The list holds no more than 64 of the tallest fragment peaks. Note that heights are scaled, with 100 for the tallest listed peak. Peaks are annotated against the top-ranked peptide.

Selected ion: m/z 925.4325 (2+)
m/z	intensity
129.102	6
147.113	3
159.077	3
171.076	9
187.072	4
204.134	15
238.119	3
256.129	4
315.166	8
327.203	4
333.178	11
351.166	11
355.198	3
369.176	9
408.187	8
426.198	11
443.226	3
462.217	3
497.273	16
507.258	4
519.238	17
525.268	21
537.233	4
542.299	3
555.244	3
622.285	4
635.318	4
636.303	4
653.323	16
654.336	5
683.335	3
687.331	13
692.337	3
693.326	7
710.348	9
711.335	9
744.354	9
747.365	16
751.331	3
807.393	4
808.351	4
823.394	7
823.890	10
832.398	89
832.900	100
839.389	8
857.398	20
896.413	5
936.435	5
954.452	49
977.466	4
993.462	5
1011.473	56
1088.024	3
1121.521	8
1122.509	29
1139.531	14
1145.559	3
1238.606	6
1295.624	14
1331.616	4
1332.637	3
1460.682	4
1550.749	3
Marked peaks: 147.113 y1; 204.134 y2; 333.178 y3; 462.217 y4; 519.238 y5; 687.331 y7; 744.354 y8; 857.398 y9; 954.452 y10; 1011.473 y11; 1139.531 y12; 1238.606 y13; 1295.624 y14; 747.365 y16 2+; 1550.749 y17; 832.398 y18 2+; 187.072 b2; 555.244 b6; 711.335 b8; 839.389 b9; 896.413 b10; 993.462 b11; 1331.616 b15; 129.102 y1-H2O; 315.166 y3-H2O; 936.435 y10-H2O; 1121.521 y12-H2O; 1122.509 y12-NH3; 823.394 y18-H2O 2+; 823.890 y18-NH3 2+; 537.233 b6-H2O; 693.326 b8-H2O; 159.077 a2; 683.335 a8; 171.076 internal P[+15.9949]G; 238.119 internal GPT-H2O; 256.129 internal GPT; 355.198 internal PTGV; 369.176 internal P[+15.9949]GPT; 426.198 internal P[+15.9949]GPTG; 525.268 internal P[+15.9949]GPTGV; 832.900 y18 2+ isotope
Proposed peptide: GEP[+15.9949]GPTGVQGPP[+15.9949]GPAGEEGK (85%) or anything else (15%)
Error: +0.8 ppm; Backbone bonds with an ion: 16 of 19; From protein: Alpha1 chain of type I collagen (COL1A1, A0A1S7J210); Protein's organism: Sus scrofa; Neutral mass: 1848.850 Da

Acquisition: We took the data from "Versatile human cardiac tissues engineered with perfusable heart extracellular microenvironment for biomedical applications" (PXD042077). The sample under study is from Sus scrofa domesticus. Experimental condition: material: decellularized heart extracellular matrix hydrogel. Digestion was done with trypsin. MS/MS on Q Exactive HF, fragmentation by HCD.